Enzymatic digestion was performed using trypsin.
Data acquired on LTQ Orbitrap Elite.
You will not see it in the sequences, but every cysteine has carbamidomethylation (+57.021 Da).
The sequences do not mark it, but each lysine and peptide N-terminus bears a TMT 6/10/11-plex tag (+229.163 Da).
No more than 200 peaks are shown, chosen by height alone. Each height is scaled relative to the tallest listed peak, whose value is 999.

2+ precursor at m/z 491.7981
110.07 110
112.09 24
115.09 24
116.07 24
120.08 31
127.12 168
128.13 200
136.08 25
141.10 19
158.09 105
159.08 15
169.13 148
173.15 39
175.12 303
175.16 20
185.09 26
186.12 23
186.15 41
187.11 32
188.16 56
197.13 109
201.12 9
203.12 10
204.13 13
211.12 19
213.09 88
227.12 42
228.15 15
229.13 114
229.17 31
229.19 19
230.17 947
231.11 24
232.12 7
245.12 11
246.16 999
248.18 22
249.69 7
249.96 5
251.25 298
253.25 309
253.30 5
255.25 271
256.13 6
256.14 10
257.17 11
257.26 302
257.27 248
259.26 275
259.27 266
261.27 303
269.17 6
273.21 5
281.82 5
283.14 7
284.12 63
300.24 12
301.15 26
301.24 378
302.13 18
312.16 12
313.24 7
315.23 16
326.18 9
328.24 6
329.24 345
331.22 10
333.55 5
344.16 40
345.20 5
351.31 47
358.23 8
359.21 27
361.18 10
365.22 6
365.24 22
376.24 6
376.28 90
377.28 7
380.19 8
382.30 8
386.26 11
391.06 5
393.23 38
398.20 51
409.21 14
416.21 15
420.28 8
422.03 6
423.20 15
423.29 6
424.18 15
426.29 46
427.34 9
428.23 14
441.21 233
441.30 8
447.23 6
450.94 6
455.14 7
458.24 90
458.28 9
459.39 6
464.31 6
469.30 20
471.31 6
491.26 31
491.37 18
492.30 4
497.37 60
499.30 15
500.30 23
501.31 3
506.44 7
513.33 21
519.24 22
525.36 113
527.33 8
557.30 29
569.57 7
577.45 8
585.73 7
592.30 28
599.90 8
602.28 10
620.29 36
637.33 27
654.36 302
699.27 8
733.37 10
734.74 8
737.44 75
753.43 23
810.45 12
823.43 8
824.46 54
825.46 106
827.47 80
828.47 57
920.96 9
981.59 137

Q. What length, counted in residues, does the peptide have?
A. Residues: 7.

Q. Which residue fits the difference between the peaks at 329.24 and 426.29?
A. It works out to 97.05, which fits proline (P) (residue mass 97.05).

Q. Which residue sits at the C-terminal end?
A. The residue is arginine (R).

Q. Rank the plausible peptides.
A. VPVPDAR
Confidence in the match: near certain

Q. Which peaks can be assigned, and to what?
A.
112.09 imm R-NH3
127.12 reporter
128.13 reporter
158.09 y1-NH3
175.12 y1
228.15 y2-H2O
229.13 y2-NH3
230.17 intact tag
246.16 y2
284.12 internal PDA
301.24 a1
312.16 internal VPD
329.24 b1
344.16 y3-NH3
361.18 y3
409.21 internal PVPD
426.29 b2
441.21 y4-NH3
458.24 y4
497.37 a3
525.36 b3
557.30 y5
637.33 y6-NH3
654.36 y6
737.44 b5

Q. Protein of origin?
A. Obg-like ATPase 1 (MGAL_10B076908, A0A8B6FBK7), residues 30 to 36.

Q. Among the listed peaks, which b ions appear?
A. b1, b2, b3 and b5.

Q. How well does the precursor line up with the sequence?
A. The deviation from the calculated m/z of 491.7978 is +0.6 ppm.

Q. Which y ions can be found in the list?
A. y1, y2, y3, y4, y5 and y6.